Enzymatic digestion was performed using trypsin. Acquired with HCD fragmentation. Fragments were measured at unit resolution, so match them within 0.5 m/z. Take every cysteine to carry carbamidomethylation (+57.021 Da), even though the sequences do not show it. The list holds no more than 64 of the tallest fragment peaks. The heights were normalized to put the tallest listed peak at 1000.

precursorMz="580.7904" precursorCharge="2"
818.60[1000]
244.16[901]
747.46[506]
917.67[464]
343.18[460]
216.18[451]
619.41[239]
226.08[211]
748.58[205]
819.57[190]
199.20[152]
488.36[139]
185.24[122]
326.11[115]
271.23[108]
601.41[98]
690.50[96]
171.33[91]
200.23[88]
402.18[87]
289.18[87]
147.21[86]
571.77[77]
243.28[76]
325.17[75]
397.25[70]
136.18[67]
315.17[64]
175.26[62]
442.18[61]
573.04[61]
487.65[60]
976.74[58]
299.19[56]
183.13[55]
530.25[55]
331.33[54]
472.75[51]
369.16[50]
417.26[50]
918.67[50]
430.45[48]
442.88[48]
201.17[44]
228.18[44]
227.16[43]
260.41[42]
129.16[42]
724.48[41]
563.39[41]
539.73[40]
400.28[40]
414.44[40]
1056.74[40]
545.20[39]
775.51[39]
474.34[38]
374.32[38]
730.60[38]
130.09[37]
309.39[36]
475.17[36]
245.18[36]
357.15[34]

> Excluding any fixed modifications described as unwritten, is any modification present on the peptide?
No modifications to list.

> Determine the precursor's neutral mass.
M = (m/z − 1.00728) × 2 = 1159.566 Da.

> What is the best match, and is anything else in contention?
1. NEVAGAMAQAAK, 0.99

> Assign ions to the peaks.
y(1)-18 (129.16), y(1) (147.21), a(2) (216.18), b(2)-18 (226.08), b(2) (244.16), y(3)-18 (271.23), y(3) (289.18), a(3) (315.17), b(3)-18 (325.17), b(3)-17 (326.11), b(3) (343.18), y(8)^2 (374.32), b(4)-17 (397.25), y(4)-17 (400.28), y(4) (417.26), y(5) (488.36), y(6)-18 (601.41), y(6) (619.41), y(7) (690.50), y(8) (747.46), y(8)+i (748.58), y(9) (818.60), y(9)+i (819.57), y(10) (917.67), y(10)+i (918.67)

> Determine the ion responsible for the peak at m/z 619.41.
It is y(6) at m/z 619.41: the last 6 residues (MAQAAK), charge 1+.

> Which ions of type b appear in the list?
b2 and b3.

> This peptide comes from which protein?
Phage shock protein A homolog (DR_1473, Q9RUB7), residues 45 to 56.

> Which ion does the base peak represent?
m/z 818.60, ion y(9), the last 9 residues (AGAMAQAAK), charge 1+.